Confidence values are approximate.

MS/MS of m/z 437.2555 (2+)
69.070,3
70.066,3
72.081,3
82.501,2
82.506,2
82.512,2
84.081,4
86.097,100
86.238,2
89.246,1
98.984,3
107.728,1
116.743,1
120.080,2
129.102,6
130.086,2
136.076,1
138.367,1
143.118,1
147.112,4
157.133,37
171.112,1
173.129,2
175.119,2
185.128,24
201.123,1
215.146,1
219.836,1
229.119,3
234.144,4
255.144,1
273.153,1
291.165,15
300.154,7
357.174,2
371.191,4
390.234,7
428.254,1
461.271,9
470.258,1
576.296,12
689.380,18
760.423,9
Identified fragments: 147.11 = y(1) | 234.14 = y(2) | 291.17 = y(3) | 390.23 = y(4) | 461.27 = y(5) | 576.30 = y(6) | 689.38 = y(7) | 760.42 = y(8) | 185.13 = b(2) | 129.10 = y(1)-H2O | 130.09 = y(1)-NH3 | 273.15 = y(3)-H2O | 157.13 = a(2) | 428.25 = prec-H2O(2+) | 143.12 = int. AV-CO | 171.11 = int. AV | 201.12 = int. LD-CO | 229.12 = int. LD | 300.15 = int. ALD | 371.19 = int. ALDA | 72.08 = imm V | 84.08 = imm K-NH3 | 86.10 = imm L/I
Peptide: IALDAVGSK - almost certain
PTMs: none; Chemical formula: C38H68N10O13; Precursor error: -0.3 ppm; Protein: Nucleoside phosphorylase domain-containing protein (ASPBRDRAFT_656341, A0A1L9V2I8); Residues: 241-249; Species: Aspergillus brasiliensis; Residues whose order the peaks leave open: none

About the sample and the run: Source species: Aspergillus brasiliensis CBS 101740. Sample conditions: strain: CBS 101740; material: conidia; treatment: pulsed light; dose: 1.24 J/cm2. The protein sample was treated with trypsin for digestion. Data were collected on Q Exactive HF.